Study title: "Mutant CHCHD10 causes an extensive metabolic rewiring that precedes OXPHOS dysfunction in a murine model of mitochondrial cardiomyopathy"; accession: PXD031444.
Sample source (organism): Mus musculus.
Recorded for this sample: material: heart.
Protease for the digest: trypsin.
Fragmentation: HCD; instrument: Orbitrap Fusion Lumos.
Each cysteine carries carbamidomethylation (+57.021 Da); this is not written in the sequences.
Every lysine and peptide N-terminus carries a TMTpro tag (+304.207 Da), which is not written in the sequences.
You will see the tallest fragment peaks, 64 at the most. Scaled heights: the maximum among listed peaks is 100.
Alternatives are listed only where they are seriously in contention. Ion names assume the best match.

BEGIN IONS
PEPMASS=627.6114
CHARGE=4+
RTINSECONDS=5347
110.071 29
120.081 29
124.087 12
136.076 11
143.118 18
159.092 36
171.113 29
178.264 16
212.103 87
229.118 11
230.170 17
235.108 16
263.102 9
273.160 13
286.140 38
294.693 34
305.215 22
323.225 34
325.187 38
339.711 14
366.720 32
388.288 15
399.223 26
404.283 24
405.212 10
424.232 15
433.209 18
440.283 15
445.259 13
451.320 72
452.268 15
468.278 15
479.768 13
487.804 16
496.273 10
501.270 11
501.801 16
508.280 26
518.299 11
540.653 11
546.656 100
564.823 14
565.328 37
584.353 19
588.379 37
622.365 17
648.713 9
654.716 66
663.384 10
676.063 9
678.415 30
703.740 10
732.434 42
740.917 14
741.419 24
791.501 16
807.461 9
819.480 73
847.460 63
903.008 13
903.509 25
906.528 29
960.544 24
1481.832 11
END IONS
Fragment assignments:
y1: 451.320
y2: 588.379
y2^2: 294.693
y4: 732.434
y4^2: 366.720
y5: 847.460
y5^2: 424.232
y6: 960.544
y13^2: 903.008
int(GLD): 286.140
int(PNL): 325.187
int(LIDG): 399.223
int(GLDF): 433.209
Imm-H: 110.071
Imm-F: 120.081
Imm-Y: 136.076
cleaved tag: 305.215
y13^2 M+1: 903.509
Hits:
#1 LGLDFPNLPYLIDGSHK | 90%
Mods: only the fixed ones
Elemental formula: C105[13C]14H185N23[15N]4O31
Matched intensity: 36%
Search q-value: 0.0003
Observed mass: 2506.416 Da
Stretches of unproven order: L1-D4, F5-L11, G14-S15